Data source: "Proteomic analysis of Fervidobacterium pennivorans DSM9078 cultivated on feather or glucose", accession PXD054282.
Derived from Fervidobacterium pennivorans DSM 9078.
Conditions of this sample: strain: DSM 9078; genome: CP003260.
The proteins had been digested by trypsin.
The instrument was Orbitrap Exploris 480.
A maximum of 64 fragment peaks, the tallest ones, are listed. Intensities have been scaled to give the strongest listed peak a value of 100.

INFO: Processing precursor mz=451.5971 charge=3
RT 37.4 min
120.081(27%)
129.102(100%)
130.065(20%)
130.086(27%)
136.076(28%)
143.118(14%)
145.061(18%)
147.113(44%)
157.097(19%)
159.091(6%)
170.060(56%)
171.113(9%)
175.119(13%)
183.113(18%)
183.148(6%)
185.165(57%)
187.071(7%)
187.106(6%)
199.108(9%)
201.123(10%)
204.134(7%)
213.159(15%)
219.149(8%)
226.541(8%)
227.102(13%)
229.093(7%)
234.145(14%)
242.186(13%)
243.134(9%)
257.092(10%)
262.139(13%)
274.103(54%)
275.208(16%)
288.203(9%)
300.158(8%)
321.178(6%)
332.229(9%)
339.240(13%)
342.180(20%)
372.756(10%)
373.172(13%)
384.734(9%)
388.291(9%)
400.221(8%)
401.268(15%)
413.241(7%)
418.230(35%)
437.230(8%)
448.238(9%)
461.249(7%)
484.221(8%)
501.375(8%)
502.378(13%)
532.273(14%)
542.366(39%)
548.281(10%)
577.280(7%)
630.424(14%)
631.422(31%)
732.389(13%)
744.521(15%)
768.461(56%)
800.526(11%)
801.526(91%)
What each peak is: y1 = 147.11, y2 = 204.13, y3 = 332.23, y5 = 542.37, y7 = 768.46, y7++ = 384.73, b2 = 213.16, y1-H2O = 129.10, y1-NH3 = 130.09, y2-NH3 = 187.11, a2 = 185.17, SGE internal = 274.10, PLK internal = 339.24, VSGE internal = 373.17
Candidates, best first: {"IVSGEVPEPLKGK": "confident"}
Modified residues: none
Formula: C61H105N15O19
Share of listed intensity explained: 37%
Bond coverage: 6 of 12
Protein match: ATPase with chaperone activity, ATP-binding subunit (Ferpe_0424, H9UAM1)
Protein positions: 232-244
Observed mass: 1351.769 Da
Residues whose order the peaks leave open: I1-V2, S3-V6, P7-E8, P9-L10